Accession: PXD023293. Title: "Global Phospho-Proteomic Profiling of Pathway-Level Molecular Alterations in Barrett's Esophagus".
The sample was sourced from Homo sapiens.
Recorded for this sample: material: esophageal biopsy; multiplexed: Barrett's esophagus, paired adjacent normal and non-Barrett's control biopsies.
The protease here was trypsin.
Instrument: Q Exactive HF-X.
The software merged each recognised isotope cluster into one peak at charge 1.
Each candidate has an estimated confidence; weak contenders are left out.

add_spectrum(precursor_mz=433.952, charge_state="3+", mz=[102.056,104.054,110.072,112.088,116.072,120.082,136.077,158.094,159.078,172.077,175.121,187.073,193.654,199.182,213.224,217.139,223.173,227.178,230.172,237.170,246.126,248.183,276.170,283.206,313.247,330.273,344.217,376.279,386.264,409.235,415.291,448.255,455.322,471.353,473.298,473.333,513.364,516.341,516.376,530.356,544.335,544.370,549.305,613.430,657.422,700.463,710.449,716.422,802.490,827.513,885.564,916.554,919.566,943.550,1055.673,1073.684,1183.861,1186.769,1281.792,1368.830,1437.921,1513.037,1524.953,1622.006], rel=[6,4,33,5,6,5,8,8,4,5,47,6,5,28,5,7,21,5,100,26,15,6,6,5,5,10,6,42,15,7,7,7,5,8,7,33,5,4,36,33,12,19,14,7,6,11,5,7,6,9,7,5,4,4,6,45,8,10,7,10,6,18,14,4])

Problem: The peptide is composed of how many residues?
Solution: 8 residues in total.

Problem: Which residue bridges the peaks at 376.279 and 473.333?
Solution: The residue matching the gap of 97.054 is proline (P), residue mass 97.053.

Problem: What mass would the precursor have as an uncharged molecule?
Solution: The expression (m/z − 1.00728) × 3 evaluates to 1298.834 Da.

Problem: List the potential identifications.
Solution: LLK(tmt)GEGPK(tmt), 0.90 or (tmt)-NTVIVAPK(tmt), 0.05
More than one sequence is compatible with the scan.

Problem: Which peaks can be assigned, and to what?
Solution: 102.056 [imm. E], 199.182 [a2], 227.178 [b2], 230.172 [tag ion], 237.170 [y2++], 376.279 [y1], 455.322 [y2-H2O], 473.333 [y2], 530.356 [y3], 544.335 [int K(tmt)GE], 657.422 [int LK(tmt)GE], 716.422 [y5], 1055.673 [y6-H2O], 1073.684 [y6], 1186.769 [y7]

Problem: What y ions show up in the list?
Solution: y1, y2, y3, y5, y6 and y7.

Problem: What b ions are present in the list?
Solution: b2.